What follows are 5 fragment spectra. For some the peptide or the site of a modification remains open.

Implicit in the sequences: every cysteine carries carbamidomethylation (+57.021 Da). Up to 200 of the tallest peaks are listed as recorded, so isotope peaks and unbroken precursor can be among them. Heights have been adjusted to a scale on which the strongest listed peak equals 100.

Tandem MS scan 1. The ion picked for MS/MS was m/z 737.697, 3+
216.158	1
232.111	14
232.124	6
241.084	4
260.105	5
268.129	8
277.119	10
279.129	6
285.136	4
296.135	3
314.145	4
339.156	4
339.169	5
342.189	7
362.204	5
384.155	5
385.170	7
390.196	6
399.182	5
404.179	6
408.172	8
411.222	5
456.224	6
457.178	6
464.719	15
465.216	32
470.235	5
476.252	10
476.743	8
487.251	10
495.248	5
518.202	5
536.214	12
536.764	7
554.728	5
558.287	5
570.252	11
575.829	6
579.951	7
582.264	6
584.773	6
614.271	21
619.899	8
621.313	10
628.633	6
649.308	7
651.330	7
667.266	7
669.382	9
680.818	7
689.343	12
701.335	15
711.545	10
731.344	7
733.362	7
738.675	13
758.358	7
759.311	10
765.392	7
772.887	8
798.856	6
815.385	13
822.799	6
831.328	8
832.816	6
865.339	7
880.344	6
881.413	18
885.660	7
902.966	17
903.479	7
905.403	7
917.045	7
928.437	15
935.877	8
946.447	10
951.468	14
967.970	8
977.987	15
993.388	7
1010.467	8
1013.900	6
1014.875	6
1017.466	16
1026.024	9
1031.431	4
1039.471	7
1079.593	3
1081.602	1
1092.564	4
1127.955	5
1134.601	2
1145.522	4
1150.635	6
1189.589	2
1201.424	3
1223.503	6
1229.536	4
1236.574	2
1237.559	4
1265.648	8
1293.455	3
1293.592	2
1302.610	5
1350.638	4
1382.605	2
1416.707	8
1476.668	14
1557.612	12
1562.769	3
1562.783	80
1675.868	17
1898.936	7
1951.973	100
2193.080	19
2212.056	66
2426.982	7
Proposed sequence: CVFELPAENAKPHDVEIN[Deamidated]K (50%); alternatively CVFELPAEN[Deamidated]AKPHDVEINK (30%)
Same sequence; the site is what is uncertain.
Measured neutral mass: 2210.069 Da
Fragment assignments (best match):
ion	m/z
a2	232.111
b2	260.105
internal ELPA	411.222
y8^2	476.743
b4-18	518.202
b4	536.214
b11-18^2	621.313
b5	649.308
y17^3	651.330
y12-17^2	689.343
y6-17	701.335
y13^2	733.362
y14-18^2	772.887
y16^2	902.966
b8-18	928.437
b8	946.447
y17-17^2	967.970
y18^2	1026.024
y10-17	1134.601
y11	1265.648
b13-17	1476.668
y14	1562.783
y15	1675.868
y17	1951.973

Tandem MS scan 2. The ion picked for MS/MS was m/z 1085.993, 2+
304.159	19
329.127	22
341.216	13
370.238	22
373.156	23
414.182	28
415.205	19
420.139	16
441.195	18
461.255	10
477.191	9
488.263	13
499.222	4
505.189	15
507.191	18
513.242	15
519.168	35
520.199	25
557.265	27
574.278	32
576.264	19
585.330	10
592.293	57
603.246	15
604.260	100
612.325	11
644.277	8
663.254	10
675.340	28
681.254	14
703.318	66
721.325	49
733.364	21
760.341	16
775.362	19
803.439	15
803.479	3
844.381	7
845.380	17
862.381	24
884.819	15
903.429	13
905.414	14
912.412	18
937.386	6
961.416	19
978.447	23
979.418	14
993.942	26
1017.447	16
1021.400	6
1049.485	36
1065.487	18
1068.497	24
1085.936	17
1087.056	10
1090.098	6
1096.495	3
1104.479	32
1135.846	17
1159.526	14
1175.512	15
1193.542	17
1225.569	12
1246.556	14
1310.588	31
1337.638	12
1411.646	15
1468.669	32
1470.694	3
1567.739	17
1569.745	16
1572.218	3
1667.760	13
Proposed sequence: not identified
Measured neutral mass: 2169.971 Da

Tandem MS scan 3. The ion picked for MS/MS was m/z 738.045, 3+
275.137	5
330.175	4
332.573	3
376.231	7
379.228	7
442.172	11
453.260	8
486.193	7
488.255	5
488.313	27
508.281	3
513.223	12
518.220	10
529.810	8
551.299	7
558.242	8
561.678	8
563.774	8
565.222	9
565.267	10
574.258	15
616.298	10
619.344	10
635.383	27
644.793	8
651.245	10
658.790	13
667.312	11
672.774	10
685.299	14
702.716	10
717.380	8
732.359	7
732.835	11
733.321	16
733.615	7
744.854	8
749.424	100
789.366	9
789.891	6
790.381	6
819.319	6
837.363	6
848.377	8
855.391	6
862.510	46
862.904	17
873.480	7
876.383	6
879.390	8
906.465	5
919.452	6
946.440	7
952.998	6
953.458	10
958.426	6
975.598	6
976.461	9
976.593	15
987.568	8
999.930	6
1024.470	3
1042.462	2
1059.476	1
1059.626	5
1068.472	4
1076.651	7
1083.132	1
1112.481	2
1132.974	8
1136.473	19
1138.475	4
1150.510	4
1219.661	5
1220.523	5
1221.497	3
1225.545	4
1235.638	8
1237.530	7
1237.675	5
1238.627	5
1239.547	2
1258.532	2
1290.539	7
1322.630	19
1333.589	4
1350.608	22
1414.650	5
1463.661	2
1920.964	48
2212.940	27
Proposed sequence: YKPEMQAQCTLINFLVTR (99%)
Modifications: only the fixed ones; Calculated monoisotopic mass: 2211.1180 Da; Taxon: Mus musculus; Measured neutral mass: 2211.113 Da
Fragment assignments:
ion	m/z
b2-17	275.137
internal CTLI	488.255
y4	488.313
y9-18^2	529.810
y5	635.383
b11-17^2	667.312
internal PEMQAQ	685.299
b12^2	732.359
y6	749.424
b13^2	789.366
b7	848.377
y7	862.510
b14^2	862.904
b15^2	919.452
b8-18	958.426
y8	975.598
b8	976.461
y9-17	1059.626
y9	1076.651
b9	1136.473
y10-17	1219.661
b10-17	1220.523
b10	1237.530
b11-17	1333.589
b11	1350.608
y16	1920.964

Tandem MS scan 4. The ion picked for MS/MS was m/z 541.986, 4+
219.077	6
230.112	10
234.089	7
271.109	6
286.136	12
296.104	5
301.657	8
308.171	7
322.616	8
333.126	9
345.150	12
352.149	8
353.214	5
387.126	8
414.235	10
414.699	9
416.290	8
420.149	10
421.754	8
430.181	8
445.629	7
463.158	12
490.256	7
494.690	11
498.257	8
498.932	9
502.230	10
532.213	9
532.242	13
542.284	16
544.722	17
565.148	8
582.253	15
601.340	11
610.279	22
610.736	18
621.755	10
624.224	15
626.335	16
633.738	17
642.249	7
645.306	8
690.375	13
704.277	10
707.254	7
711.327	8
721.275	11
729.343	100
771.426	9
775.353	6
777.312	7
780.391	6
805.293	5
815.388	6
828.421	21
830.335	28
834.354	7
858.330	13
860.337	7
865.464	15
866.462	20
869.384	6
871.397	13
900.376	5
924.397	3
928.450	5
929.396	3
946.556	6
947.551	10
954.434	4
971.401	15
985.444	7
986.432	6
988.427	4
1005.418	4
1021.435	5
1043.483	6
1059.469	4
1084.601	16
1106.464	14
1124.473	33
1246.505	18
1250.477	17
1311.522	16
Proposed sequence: HYCYPHFTCAVDT[Dehydrated]ENIR (40%); alternatively HYCYPHFTCAVD[Dehydrated]TENIR (25%); alternatively HYCYPHFTCAVDTE[Dehydrated]NIR (20%)
Same sequence; the site is what is uncertain.
Measured neutral mass: 2163.915 Da
Fragment assignments (best match):
ion	m/z
b8-18^2	544.722
b4	624.224
b9^2	633.738
y11-18^2	645.306
y6-18	711.327
b5	721.275
y6	729.343
y7	828.421
a6	830.335
b6	858.330
y15-17^2	924.397
b7	1005.418
y9	1059.469
b8	1106.464

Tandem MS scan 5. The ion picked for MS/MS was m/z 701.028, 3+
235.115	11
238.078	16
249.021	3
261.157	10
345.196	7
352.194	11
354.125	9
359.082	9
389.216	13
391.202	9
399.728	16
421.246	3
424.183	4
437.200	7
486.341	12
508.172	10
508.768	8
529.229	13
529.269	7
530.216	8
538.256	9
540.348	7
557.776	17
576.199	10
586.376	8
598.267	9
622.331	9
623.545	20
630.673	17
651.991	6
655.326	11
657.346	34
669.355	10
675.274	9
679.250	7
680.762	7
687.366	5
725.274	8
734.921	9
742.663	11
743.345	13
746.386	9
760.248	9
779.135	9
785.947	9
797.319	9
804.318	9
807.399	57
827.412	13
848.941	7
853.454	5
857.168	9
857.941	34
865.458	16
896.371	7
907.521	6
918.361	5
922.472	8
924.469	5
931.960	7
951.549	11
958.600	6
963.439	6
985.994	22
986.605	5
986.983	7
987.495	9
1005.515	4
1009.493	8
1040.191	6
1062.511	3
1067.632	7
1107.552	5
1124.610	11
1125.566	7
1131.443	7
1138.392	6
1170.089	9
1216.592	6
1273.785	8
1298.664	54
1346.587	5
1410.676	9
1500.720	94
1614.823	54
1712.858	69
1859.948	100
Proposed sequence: IQFVLSDEFSHLRPEQR (80%)
Measured neutral mass: 2100.062 Da
Fragment assignments:
ion	m/z
b3	389.216
y6^2	399.728
y4	529.269
y13^2	807.399
y16-17^2	985.994
y8-17	1005.515
b9-17	1062.511
y10	1298.664
y12	1500.720
y14	1712.858
y15	1859.948

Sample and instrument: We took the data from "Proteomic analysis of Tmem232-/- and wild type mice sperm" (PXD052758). The biological source of the sample is Mus musculus. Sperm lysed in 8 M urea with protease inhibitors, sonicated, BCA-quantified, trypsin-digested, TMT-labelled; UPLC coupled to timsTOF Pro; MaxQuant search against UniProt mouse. Proteins were proteolysed with trypsin. These spectra were measured on timsTOF Pro. Fragment peaks have been charge-reduced to 1+ wherever their charge could be determined.